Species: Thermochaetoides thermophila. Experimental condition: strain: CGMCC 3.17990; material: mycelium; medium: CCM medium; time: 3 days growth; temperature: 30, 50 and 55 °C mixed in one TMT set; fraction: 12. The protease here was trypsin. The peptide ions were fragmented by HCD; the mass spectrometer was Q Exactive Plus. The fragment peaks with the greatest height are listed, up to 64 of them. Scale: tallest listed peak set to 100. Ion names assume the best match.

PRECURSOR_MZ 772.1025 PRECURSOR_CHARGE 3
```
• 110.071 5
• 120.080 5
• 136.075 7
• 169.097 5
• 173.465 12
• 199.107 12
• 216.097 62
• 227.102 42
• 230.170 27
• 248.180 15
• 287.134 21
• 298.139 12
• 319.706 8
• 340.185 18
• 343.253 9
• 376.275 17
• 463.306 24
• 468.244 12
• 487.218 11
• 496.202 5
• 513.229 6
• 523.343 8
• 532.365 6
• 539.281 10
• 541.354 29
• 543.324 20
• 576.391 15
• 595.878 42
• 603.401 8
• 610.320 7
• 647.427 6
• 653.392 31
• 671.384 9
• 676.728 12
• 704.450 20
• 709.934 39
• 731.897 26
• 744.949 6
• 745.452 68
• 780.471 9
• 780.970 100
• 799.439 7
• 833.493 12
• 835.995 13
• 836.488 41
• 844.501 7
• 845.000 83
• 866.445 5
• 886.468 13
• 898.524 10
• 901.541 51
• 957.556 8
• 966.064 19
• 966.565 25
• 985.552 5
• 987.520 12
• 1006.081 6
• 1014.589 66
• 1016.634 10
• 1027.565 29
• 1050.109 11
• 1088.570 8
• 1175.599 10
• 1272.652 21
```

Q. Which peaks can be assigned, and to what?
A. 376.275 y1, 463.306 y2, 576.391 y3, 647.427 y4, 704.450 y5, 833.493 y6, 595.878 y7++, 653.392 y8++, 709.934 y9++, 745.452 y10++, 780.970 y11++, 845.000 y12++, 901.541 y13++, 966.064 y14++, 1014.589 y15++, 676.728 y15+++, 1050.109 y16++, 216.097 b2, 287.134 b3, 513.229 b5, 835.995 y12-H2O++, 836.488 y12-NH3++, 957.556 y14-NH3++, 1006.081 y15-NH3++, 496.202 b5-NH3, 169.097 int(AP), 199.107 int(PE-CO), 227.102 int(PE), 298.139 int(APE), 340.185 int(PEI), 468.244 int(PEIQ), 539.281 int(PEIQA), 610.320 int(PEIQAA), 230.170 cleaved tag, 966.565 y14++ M+1

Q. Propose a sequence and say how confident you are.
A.
1. TNAPEIQAAIDK[+229.1629]EGAISK[+229.1629] [secure]